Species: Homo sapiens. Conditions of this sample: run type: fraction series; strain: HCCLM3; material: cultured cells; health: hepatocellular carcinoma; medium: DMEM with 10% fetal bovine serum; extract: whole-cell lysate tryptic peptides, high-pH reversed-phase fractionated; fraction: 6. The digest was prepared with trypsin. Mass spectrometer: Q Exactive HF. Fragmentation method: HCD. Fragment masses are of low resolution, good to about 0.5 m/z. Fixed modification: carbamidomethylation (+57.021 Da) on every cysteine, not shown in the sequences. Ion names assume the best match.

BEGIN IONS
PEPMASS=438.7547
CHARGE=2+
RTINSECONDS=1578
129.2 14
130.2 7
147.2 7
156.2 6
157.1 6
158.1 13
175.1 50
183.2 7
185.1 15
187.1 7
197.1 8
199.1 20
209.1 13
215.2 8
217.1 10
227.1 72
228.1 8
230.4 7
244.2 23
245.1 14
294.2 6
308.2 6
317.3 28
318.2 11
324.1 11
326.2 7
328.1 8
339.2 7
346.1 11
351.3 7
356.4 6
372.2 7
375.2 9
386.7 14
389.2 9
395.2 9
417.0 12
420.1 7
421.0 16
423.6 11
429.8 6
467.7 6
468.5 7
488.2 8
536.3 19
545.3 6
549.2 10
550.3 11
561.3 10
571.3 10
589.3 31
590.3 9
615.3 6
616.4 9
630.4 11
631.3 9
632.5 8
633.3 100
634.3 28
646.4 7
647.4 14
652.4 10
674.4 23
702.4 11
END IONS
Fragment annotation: 175.1 [y1 +R]; 389.2 [y3 +TL]; 536.3 [y4 +F]; 633.3 [y5 +P]; 317.3 [y5^2]; 395.2 [y6^2 +R]; 244.2 [b2 +SR]; 488.2 [b4 +PF]; 589.3 [b5 +T]; 702.4 [b6 +L]; 158.1 [y1-17]; 372.2 [y3-17]; 615.3 [y5-18]; 616.4 [y5-17]; 227.1 [b2-17]; 324.1 [b3-17]; 571.3 [b5-18]; 674.4 [a6]; 429.8 [parent-18^2]; 590.3 [b5+i]; 634.3 [y5+i]
Likeliest peptide: SRPFTLR (very high)
Modifications: none
Mass error: -3.3 ppm
Matched intensity: 55%